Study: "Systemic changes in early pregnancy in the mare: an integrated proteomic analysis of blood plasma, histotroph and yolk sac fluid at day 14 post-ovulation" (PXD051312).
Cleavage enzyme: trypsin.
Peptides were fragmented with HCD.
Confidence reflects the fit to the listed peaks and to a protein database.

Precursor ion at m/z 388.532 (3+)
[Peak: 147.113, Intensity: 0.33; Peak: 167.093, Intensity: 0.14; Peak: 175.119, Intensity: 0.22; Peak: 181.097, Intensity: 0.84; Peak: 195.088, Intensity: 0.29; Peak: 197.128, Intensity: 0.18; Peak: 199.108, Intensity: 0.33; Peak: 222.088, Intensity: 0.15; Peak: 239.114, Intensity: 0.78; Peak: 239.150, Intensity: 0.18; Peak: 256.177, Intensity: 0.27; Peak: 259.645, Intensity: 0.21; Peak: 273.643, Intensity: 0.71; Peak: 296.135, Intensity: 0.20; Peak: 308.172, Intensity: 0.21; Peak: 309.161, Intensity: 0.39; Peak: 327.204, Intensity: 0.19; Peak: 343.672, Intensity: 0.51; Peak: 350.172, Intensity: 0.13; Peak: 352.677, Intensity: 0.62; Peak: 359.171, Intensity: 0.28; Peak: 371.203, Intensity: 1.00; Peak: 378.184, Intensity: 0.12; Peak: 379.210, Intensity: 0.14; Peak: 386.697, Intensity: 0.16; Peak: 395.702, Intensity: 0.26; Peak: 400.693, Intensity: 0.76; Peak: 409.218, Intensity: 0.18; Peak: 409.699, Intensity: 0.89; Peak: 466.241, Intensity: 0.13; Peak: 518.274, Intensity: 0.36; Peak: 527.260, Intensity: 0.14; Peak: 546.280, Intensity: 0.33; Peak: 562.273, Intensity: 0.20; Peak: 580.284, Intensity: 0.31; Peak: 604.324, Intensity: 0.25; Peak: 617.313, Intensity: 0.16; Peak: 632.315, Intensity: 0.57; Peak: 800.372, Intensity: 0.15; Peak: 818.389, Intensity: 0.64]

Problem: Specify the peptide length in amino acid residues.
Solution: The peptide has 11 residues.

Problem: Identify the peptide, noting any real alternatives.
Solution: THGIHASNIVD (very strong)

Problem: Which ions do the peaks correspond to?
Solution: int. HG-28 (167.093); int. HG (195.088); b2 (239.114); b5^2 (273.643); b3 (296.135); int. HGI (308.172); b6^2 (309.161); int. NIV (327.204); b7-18^2 (343.672); b7^2 (352.677); y7^2 (378.184); int. GIHA (379.210); b8-18^2 (400.693); b4 (409.218); b8^2 (409.699); b9^2 (466.241); b5 (546.280); b6 (617.313); b8-18 (800.372); b8 (818.389)